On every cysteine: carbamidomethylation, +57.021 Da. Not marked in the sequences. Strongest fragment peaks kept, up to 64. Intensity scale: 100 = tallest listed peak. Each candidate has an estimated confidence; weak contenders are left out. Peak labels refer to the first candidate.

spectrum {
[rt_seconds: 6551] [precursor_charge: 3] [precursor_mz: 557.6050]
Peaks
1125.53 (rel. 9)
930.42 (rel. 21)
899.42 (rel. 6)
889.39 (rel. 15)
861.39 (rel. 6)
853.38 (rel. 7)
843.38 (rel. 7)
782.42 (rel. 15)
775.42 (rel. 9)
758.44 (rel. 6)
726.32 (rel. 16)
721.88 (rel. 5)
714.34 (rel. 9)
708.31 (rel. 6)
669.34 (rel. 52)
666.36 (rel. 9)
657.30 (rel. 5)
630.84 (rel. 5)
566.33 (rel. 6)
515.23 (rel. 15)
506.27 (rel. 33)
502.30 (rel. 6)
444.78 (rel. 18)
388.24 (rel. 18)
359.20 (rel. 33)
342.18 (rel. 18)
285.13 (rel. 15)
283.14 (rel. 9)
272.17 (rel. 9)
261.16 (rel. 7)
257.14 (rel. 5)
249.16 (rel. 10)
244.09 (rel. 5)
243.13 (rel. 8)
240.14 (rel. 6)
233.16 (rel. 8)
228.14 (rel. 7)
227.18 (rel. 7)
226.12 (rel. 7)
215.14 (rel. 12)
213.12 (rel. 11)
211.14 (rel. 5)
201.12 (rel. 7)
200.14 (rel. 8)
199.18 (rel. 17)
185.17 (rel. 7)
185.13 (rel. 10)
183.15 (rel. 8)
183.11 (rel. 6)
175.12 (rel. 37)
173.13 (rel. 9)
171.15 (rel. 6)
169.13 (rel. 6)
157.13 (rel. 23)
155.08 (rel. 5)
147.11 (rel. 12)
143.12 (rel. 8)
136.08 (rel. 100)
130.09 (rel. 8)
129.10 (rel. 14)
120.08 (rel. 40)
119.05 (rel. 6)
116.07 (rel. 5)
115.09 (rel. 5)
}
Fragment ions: y1 = 175.12, y3 = 359.20, y4 = 506.27, y5 = 669.34, y6 = 782.42, b2 = 285.13, b4 = 515.23, b7 = 726.32, b8 = 889.39, y3-NH3 = 342.18, b7-H2O = 708.31, a2 = 257.14, a8 = 861.39, internal-PG = 155.08, imm(F) = 120.08, imm(Y) = 136.08
Candidates, best first:
1. HFTEPGGYLYFPSR (confidence 99%)
PTMs: none | Mass error: +2.6 ppm | Explained intensity: 49% | Bonds covered: 8 of 13 | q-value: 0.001 | Residues the ladder does not order: H1-F2, T3-E4, P5-G7, P12-S13

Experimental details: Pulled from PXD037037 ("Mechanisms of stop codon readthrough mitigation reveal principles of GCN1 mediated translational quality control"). Species listed for the study: Caenorhabditis elegans and Homo sapiens. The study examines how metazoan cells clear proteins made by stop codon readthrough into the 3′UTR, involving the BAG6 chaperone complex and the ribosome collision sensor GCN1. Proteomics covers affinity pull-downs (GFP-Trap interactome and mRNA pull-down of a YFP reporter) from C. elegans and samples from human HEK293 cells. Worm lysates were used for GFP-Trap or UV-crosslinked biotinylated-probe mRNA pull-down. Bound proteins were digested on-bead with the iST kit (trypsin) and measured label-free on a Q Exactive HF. The proteins had been digested by trypsin. These are HCD spectra acquired on Q Exactive HF.